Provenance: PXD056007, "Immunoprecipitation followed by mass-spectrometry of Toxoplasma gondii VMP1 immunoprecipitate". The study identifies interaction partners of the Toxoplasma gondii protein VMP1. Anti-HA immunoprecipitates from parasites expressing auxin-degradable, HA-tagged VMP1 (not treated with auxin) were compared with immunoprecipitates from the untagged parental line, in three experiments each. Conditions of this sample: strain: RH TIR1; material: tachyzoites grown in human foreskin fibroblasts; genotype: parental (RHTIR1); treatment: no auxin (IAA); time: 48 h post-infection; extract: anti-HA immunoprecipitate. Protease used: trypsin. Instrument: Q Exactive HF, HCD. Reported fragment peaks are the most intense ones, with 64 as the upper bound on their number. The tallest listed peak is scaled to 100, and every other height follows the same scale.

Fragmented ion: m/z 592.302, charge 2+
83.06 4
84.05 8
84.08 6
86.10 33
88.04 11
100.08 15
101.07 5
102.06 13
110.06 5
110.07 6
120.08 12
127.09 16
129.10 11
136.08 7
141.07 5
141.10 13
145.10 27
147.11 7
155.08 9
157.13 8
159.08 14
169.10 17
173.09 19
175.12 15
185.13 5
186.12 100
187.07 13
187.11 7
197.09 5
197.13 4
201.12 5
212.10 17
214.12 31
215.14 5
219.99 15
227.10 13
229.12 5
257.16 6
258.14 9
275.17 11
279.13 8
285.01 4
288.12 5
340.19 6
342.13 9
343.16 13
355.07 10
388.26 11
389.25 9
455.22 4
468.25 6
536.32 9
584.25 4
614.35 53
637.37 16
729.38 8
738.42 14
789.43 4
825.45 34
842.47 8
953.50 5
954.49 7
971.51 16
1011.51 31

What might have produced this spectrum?
ATGESTTFTIR - 99%

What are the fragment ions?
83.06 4 unknown
84.05 8 Imm-E-18
84.08 6 unknown
86.10 33 Imm-L/I
88.04 11 unknown
100.08 15 unknown
101.07 5 unknown
102.06 13 Imm-E
110.06 5 unknown
110.07 6 unknown
120.08 12 Imm-F
127.09 16 unknown
129.10 11 unknown
136.08 7 unknown
141.07 5 unknown
141.10 13 unknown
145.10 27 a(2)
147.11 7 unknown
155.08 9 b(2)-18
157.13 8 unknown
159.08 14 unknown
169.10 17 unknown
173.09 19 b(2)
175.12 15 y(1)
185.13 5 unknown
186.12 100 unknown
187.07 13 unknown
187.11 7 unknown
197.09 5 unknown
197.13 4 unknown
201.12 5 unknown
212.10 17 b(3)-18
214.12 31 unknown
215.14 5 unknown
219.99 15 unknown
227.10 13 unknown
229.12 5 unknown
257.16 6 unknown
258.14 9 unknown
275.17 11 unknown
279.13 8 unknown
285.01 4 unknown
288.12 5 TGE internal
340.19 6 unknown
342.13 9 unknown
343.16 13 unknown
355.07 10 unknown
388.26 11 unknown
389.25 9 y(3)
455.22 4 unknown
468.25 6 unknown
536.32 9 y(4)
584.25 4 unknown
614.35 53 unknown
637.37 16 y(5)
729.38 8 unknown
738.42 14 y(6)
789.43 4 unknown
825.45 34 y(7)
842.47 8 unknown
953.50 5 unknown
954.49 7 y(8)
971.51 16 unknown
1011.51 31 y(9)

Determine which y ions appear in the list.
y1, y3, y4, y5, y6, y7, y8 and y9.

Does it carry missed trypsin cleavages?
No, none.

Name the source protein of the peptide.
Rhoptry neck protein RON5 (TGVEG_311470, A0A125YSX9), residues 1239 to 1249; number of other genes with the same peptide: 1.